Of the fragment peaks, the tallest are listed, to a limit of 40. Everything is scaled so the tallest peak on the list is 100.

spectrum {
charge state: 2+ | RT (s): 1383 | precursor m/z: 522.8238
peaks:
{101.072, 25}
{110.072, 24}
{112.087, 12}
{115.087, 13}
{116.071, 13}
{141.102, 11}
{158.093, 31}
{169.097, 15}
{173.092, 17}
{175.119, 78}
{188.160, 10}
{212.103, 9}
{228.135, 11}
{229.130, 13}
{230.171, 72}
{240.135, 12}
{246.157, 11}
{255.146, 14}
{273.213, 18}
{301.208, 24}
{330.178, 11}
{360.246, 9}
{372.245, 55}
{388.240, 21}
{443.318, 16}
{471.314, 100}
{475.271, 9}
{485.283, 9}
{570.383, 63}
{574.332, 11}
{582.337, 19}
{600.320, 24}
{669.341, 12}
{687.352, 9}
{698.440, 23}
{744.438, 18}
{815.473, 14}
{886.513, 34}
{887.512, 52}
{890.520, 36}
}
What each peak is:
101.072,immonium Q
112.087,immonium R-NH3
158.093,y1-NH3
173.092,int(TA)
175.119,y1
228.135,int(VQ)
229.130,y2-NH3
230.171,intact tag
246.157,y2
273.213,a1
301.208,b1
330.178,y3-NH3
372.245,b2
443.318,a3
471.314,b3
570.383,b4
574.332,y5
698.440,b5
744.438,y7
Match: (tmt)-AAVVQTAR
Estimated confidence: high
Other candidates: none close
Chemical formula: C42[13C]4H82N13[15N]O13; Matched intensity: 62%; Taxon: Mus musculus; Measured neutral mass: 1043.633 Da

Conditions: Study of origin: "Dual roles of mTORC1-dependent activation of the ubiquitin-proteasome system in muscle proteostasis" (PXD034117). Organism of origin: Mus musculus. The sample: material: skeletal muscle. Digestion of the proteins employed trypsin. Measured on Q Exactive HF.